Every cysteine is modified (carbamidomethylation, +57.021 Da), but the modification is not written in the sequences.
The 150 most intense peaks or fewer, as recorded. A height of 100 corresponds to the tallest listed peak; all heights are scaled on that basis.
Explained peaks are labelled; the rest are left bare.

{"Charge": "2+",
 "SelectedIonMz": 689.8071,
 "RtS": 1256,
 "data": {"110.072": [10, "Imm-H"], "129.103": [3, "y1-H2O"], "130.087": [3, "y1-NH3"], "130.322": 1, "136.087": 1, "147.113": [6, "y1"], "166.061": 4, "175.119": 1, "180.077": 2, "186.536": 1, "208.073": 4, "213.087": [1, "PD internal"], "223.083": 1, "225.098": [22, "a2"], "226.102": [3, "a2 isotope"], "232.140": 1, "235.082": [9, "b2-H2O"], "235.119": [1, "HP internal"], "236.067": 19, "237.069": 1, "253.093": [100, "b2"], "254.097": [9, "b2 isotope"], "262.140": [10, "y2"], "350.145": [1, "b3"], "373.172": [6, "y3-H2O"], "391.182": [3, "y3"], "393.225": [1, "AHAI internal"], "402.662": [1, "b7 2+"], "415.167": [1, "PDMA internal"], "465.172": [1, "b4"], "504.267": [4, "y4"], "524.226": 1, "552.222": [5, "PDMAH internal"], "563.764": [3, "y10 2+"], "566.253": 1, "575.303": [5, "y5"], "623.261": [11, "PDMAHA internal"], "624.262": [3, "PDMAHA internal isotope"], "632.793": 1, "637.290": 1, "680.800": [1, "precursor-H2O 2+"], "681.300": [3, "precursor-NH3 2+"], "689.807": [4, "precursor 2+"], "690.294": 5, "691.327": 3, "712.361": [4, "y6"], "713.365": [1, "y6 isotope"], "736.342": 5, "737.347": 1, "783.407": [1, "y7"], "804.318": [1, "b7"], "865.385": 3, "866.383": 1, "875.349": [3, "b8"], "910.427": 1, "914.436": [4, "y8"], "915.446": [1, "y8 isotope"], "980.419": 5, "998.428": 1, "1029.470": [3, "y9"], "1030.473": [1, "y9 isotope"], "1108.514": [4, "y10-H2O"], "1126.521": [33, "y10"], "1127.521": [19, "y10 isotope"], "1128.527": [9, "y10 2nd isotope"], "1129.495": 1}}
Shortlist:
- DHPDMAHAIEDK | 0.99
Modifications: none; Theoretical neutral mass: 1377.5983 Da; Mass error: +1.0 ppm; Matched intensity: 82%; Cleavages seen: 10 of 11; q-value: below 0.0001; Source protein: Protein RecA (recA, P95469); Position in protein: 323-334

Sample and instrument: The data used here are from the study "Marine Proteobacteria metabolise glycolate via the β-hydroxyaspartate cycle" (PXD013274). This one is from Paracoccus denitrificans PD1222. Experimental condition: strain: PD1222; material: cells; time: mid-exponential phase; extract: SDS lysate, tryptic peptides (SP3). Peptides were produced with trypsin as the protease. Source instrument: Q Exactive.